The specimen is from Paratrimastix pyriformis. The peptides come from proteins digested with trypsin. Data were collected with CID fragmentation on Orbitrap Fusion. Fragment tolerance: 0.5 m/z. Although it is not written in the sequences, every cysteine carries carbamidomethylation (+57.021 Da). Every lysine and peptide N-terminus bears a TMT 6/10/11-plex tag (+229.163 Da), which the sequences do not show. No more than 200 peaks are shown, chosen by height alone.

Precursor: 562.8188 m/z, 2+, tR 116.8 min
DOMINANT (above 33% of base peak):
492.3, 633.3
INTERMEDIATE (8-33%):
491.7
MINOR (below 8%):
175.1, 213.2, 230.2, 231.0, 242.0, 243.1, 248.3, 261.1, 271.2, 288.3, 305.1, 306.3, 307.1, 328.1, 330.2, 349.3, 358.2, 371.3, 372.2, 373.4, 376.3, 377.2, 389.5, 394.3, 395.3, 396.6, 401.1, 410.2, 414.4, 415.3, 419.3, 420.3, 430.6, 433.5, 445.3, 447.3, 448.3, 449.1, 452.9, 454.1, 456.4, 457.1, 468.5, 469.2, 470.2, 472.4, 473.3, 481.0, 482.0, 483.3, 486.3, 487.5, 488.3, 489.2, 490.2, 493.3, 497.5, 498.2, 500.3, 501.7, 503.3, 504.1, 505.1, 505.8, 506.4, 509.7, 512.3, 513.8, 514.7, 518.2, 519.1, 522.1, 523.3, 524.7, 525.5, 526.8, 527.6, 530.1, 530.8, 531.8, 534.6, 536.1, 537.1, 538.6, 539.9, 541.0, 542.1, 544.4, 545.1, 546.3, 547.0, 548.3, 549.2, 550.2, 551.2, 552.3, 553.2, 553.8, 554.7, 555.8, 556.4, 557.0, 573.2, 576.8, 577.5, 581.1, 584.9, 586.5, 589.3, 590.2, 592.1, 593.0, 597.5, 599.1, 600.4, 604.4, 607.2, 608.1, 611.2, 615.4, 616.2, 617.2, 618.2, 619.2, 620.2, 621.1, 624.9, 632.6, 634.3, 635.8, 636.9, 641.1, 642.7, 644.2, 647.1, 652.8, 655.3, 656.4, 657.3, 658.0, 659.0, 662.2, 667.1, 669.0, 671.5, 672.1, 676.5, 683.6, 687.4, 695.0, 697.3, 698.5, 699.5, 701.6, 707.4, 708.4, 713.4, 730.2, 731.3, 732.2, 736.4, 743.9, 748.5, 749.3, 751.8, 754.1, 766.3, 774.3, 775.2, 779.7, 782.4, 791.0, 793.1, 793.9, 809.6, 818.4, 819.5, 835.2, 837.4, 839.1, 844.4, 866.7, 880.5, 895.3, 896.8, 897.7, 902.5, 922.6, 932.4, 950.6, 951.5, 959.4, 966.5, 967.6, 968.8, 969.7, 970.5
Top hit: FDPFTLR, 0.99
Modified residues: only the fixed ones | Calculated monoisotopic mass: 1123.6229 Da | Bonds covered: 4 of 6 | Source protein: G-protein-coupled receptor family protein (PAPYR_76, A0ABQ8UYM0) | Position in protein: 226-232 | Taxon: Paratrimastix pyriformis | Measured neutral mass: 1123.623 Da
Fragment ions:
175.1 y1
377.2 b1
492.3 b2
493.3 b2 13C
553.8 precursor-18^2+
633.3 y5
634.3 y5 13C
819.5 b5-18
837.4 b5
950.6 b6
951.5 b6 13C